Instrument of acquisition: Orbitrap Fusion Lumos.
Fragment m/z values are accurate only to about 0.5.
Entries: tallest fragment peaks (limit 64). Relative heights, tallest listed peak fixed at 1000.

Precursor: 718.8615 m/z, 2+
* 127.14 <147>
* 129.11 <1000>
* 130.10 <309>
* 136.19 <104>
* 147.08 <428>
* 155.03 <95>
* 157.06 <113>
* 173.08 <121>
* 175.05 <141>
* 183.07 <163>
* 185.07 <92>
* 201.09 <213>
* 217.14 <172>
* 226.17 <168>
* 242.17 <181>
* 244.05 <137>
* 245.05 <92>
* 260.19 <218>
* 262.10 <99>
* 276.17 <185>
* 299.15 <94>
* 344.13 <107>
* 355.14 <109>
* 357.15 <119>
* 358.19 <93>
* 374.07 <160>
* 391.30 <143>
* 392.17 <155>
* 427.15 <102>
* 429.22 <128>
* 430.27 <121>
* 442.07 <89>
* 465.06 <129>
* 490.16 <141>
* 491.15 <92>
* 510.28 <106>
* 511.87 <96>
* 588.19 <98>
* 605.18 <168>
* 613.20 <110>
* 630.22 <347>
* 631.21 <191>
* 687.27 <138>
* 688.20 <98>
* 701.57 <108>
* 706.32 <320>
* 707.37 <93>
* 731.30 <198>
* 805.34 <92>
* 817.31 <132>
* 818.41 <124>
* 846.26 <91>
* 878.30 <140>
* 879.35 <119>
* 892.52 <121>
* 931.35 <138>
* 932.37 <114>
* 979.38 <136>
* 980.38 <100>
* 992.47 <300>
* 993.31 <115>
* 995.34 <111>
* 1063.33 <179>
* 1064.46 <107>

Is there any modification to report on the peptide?
Yes, the peptide has oxidation on M7.

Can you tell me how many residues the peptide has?
12 residues long.

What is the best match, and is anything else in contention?
EALKNEM(ox)DVMIK, firm

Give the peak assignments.
129.11 y1-18 | 147.08 y1 | 173.08 a2 | 183.07 b2-18 | 201.09 b2 | 242.17 y2-18 | 260.19 y2 | 391.30 y3 | 442.07 b4 | 490.16 y4 | 605.18 y5 | 995.34 y8

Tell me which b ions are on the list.
b2 and b4.

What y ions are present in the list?
y1, y2, y3, y4, y5 and y8.